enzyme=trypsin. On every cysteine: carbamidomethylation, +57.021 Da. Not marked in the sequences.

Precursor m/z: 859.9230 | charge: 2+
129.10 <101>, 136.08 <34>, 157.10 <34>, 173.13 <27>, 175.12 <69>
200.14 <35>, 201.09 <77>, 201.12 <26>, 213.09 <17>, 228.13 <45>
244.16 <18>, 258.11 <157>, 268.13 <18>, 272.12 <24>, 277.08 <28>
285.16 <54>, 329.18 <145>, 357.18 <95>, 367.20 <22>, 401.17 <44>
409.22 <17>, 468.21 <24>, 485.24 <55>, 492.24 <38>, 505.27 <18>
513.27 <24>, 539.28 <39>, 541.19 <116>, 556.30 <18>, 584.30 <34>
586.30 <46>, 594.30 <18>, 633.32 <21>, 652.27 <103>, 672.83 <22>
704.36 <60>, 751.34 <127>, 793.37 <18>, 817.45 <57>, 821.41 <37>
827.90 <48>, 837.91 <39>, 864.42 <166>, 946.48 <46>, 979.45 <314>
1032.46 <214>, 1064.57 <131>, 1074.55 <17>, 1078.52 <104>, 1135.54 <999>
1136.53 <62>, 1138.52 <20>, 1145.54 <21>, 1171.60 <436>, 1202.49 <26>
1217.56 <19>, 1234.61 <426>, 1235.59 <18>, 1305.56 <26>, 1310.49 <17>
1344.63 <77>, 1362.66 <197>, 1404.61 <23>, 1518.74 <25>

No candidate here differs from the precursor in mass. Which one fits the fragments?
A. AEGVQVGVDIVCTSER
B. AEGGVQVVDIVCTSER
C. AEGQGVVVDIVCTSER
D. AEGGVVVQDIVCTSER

Selected: A, AEGVQVGVDIVCTSER. For the b and y ions, the match counts are 16 for A, 10 for B, 10 for C and 10 for D.

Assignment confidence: 99%
Assignments: 175.12 [y1], 492.24 [y4], 652.27 [y5], 751.34 [y6], 864.42 [y7], 979.45 [y8], 1078.52 [y9], 1135.54 [y10], 1234.61 [y11], 1362.66 [y12], 1518.74 [y14], 201.09 [b2], 258.11 [b3], 357.18 [b4], 485.24 [b5], 584.30 [b6], 672.83 [y12-H2O^2+], 468.21 [b5-NH3], 329.18 [a4], 129.10 [internal-GV-CO], 157.10 [internal-GV], 200.14 [internal-VQ-CO], 228.13 [internal-VQ], 272.12 [internal-GVD], 285.16 [internal-GVQ]